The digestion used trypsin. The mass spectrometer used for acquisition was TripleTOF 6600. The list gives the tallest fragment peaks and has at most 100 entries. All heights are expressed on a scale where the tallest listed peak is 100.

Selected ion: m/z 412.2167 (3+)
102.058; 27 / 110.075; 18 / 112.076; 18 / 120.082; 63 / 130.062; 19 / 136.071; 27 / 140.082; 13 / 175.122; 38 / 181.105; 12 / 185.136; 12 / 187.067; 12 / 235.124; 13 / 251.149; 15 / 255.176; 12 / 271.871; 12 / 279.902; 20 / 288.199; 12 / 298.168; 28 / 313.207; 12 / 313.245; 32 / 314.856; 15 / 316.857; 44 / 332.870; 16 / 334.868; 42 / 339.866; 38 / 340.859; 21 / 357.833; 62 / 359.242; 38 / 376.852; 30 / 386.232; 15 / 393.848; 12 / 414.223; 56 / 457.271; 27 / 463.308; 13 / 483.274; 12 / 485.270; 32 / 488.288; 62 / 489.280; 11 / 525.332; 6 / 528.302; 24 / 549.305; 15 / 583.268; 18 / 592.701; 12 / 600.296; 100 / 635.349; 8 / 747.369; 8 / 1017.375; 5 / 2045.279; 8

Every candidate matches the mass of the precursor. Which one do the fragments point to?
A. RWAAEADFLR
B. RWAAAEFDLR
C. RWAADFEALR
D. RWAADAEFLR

C fits best. Matched b and y ion counts: 3 for A, 3 for B, 8 for C and 5 for D.

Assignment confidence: 99%
Peak labels:
120.082,imm(F)
175.122,y1
288.199,y2
359.242,y3
386.232,a3
414.223,b3
457.271,a4
485.270,b4
488.288,y4
583.268,b5-NH3
600.296,b5
635.349,y5
747.369,b6